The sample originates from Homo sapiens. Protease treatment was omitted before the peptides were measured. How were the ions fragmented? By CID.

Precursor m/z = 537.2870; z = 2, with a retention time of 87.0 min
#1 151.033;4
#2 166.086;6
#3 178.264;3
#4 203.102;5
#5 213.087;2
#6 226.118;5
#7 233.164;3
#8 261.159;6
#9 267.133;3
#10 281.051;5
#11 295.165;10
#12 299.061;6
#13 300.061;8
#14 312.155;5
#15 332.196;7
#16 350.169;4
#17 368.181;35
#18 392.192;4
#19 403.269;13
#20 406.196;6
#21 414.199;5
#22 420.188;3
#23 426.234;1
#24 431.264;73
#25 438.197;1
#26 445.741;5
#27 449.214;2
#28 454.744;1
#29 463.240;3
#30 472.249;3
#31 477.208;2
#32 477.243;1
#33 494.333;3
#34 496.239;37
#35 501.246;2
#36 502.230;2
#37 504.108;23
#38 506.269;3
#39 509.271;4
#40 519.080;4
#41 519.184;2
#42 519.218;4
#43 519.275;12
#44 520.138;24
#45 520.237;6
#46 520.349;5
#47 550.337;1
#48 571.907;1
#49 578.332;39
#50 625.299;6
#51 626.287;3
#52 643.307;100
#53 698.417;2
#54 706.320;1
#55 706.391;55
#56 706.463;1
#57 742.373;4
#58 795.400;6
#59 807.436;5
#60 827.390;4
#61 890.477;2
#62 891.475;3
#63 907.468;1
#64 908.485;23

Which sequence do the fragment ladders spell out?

Converting the precursor at m/z 537.2870 (2+) to neutral mass gives 1072.559 Da.

y series, C-terminal end first, starting from the mass of water plus a proton (19.018):
y1 166.086: +147.068 = F
y2 267.133: +101.047 = T
y3 368.181: +101.048 = T
y4 496.239: +128.058 = Q
y5 643.307: +147.068 = F
y6 742.373: +99.066 = V
Going from the last y ion to the whole peptide (MH+): 331.19 = an unassigned stretch

In the b series, reading runs from the N-terminus and begins at a proton (1.007):
b2 261.159: +260.152 = maybe F + L/I; order not shown
b3 332.196: +71.037 = A
b4 431.264: +99.068 = V
b5 578.332: +147.068 = F
b6 706.391: +128.059 = Q
b7 807.436: +101.045 = T
b8 908.485: +101.049 = T
Last b ion to MH+ minus water: 147.07 = F

Sequence with mass gaps: [gap 260.152]AVFQTTF.

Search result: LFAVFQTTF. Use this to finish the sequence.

260.152 = LF (calculated 260.152)
Peptide mass: 1072.559 Da (calculated).

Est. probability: 99%
Assigned peaks:
- y5, 643.307
- b4, 431.264
- b6, 706.391
- b5, 578.332
- y4, 496.239
- y3, 368.181
- b8, 908.485
- a4, 403.269
- b3, 332.196
- y7-H2O, 795.400
- b2, 261.159
- y5-H2O, 625.299
- y1, 166.086
- internal TT, 203.102
- b7, 807.436
- y6, 742.373
- y3-H2O, 350.169
- y2, 267.133
- a2, 233.164
- b8-H2O, 890.477
- a5, 550.337